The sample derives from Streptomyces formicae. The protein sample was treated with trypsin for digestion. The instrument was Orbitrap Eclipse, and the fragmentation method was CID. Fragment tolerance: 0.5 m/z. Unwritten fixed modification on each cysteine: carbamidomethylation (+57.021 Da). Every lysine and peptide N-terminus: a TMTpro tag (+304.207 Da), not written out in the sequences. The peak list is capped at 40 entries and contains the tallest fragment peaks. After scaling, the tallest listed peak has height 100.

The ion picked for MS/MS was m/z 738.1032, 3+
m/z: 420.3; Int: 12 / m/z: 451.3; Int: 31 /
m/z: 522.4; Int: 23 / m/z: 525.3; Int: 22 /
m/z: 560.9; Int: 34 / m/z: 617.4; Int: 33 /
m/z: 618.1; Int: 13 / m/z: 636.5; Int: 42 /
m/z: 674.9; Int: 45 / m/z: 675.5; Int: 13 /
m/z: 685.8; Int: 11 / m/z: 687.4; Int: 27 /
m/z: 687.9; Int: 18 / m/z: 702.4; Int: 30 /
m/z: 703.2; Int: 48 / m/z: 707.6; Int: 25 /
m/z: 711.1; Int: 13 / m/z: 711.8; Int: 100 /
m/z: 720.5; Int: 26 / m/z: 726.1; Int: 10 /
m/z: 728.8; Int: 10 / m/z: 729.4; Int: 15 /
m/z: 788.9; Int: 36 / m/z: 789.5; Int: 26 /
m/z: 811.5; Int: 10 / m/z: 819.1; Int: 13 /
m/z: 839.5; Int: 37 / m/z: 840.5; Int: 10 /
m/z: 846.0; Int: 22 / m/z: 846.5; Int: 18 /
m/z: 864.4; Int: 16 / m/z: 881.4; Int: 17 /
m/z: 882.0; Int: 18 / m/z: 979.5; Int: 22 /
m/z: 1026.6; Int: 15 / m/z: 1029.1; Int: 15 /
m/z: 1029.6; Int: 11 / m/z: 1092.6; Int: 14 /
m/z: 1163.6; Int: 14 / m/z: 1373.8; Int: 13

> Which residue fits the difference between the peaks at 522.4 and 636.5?
The distance between the peaks is 114.1, which fits the residue mass of asparagine (N), 114.0.

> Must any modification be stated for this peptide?
No, nothing to report.

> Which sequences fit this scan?
AALAAHPIALDEVNAK (very high, 99%)

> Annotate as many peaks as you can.
y1 = 451.3 | y2 = 522.4 | y3 = 636.5 | y5 = 864.4 | y6 = 979.5 | y7 = 1092.6 | y8 = 1163.6 | y10 = 1373.8 | y10++ = 687.4 | b5 = 702.4 | b6 = 839.5 | b6++ = 420.3 | b8++ = 525.3 | b9++ = 560.9 | b10++ = 617.4 | b11++ = 674.9 | b13++ = 788.9 | b14++ = 846.0 | b15++ = 882.0 | a6 = 811.5 | b6 isotope = 840.5

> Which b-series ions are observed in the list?
b5, b6, b8, b9, b10, b11, b13, b14 and b15.